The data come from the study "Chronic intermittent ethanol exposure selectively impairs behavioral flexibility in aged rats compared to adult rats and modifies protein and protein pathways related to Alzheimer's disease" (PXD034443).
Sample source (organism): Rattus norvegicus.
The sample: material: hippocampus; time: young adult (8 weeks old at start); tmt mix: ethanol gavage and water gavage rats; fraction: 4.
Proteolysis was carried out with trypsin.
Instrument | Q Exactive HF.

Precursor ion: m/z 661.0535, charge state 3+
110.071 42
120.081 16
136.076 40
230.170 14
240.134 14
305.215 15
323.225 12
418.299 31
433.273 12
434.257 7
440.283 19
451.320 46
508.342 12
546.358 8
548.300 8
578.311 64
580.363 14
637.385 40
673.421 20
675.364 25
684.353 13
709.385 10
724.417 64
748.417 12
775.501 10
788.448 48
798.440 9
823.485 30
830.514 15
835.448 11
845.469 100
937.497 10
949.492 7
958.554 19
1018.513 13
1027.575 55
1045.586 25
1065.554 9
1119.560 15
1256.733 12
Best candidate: (+304.21)-GSEPLGISIVSGEK(+304.21)
Certainty: 0.99
Other contenders: none found
Elemental formula: C75[13C]14H151N17[15N]4O28
Mass error: -0.1 ppm
From protein: Disks large homolog 5 (Dlg5, A0A8I6GLX4)
Location: 1360-1373
Neutral mass: 1980.139 Da
Residues whose order the peaks leave open: G1-E3
Assignments: 451.320 -> y1, 580.363 -> y2, 637.385 -> y3, 724.417 -> y4, 823.485 -> y5, 578.311 -> b3, 675.364 -> b4, 788.448 -> b5, 845.469 -> b6, 958.554 -> b7, 1045.586 -> b8, 1027.575 -> b8-H2O, 305.215 -> tag ion